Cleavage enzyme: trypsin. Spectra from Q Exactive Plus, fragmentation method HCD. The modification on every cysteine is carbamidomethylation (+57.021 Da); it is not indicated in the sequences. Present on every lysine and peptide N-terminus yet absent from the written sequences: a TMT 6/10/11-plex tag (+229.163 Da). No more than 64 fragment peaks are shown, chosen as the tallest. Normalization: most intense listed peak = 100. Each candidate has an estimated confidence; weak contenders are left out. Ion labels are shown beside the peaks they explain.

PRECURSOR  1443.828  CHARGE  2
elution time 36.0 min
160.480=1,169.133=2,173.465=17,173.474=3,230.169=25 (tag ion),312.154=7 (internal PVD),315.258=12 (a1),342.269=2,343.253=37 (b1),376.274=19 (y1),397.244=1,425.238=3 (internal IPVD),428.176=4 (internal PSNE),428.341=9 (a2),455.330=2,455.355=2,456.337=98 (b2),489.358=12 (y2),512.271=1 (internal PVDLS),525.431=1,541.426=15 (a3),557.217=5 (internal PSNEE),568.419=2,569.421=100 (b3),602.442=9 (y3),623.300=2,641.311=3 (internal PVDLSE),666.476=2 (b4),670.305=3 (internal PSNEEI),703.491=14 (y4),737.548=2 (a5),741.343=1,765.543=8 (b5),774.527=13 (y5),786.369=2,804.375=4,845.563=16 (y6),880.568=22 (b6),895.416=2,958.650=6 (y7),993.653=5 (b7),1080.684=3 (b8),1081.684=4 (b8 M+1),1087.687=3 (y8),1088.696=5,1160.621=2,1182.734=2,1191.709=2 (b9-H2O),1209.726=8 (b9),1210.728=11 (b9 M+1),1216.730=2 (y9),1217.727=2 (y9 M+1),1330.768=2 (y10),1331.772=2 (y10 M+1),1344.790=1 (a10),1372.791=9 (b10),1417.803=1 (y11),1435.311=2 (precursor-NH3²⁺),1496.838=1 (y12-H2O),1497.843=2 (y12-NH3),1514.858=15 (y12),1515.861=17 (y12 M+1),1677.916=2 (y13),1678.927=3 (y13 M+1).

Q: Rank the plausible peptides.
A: LLIPVDLSEYPSNEEIAATLLK (very strong, 99%)

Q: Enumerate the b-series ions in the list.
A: b1, b2, b3, b4, b5, b6, b7, b8, b9 and b10.

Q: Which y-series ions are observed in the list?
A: y1, y2, y3, y4, y5, y6, y7, y8, y9, y10, y11, y12 and y13.

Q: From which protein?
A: ATP citrate synthase (CTHT_0015970, G0S248, Chaetomium thermophilum), residues 171 to 192.

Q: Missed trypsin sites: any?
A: It has none.